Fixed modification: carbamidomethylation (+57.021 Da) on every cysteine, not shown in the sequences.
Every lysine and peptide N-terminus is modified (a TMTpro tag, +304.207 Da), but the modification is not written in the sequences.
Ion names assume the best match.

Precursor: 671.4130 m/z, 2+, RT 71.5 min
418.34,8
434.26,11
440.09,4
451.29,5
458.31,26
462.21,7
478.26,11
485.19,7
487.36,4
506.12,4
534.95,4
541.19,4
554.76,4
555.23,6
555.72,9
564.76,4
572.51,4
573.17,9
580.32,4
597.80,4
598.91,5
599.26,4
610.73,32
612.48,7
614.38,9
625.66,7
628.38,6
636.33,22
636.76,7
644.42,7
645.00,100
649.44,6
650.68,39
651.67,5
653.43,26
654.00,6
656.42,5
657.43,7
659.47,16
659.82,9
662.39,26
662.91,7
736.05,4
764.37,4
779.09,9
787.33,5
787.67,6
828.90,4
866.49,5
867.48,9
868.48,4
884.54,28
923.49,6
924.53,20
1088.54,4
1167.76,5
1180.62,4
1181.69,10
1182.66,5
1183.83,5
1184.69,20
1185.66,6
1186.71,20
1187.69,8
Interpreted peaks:
* 458.31 = y4
* 924.53 = y8
* 418.34 = b1 +L
* 656.42 = b3 +HT
* 884.54 = b5 +LD
* 478.26 = b6 2+ +A
* 1167.76 = b8 +LV
* 866.49 = b5-H2O
* 628.38 = a3
* 662.39 = p-H2O 2+
Interpretation: LHTLDALVR (confidence 0.99)
Mods: only the fixed ones
Monoisotopic mass: 1340.8101 Da
Precursor error: +1.0 ppm
Explained intensity: 20%
Bonds covered: 5 of 8
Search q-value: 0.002
Organism: Streptomyces formicae
Precursor neutral mass: 1340.811 Da

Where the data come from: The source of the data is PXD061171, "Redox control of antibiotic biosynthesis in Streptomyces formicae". The sample under study is from Streptomyces formicae. Sample conditions: material: whole-cell biomass; medium: SFM agar; time: 5 days growth. The proteins had been digested by trypsin. The instrument in this experiment was Orbitrap Eclipse; ions were fragmented by CID. Fragment m/z values are accurate only to about 0.5.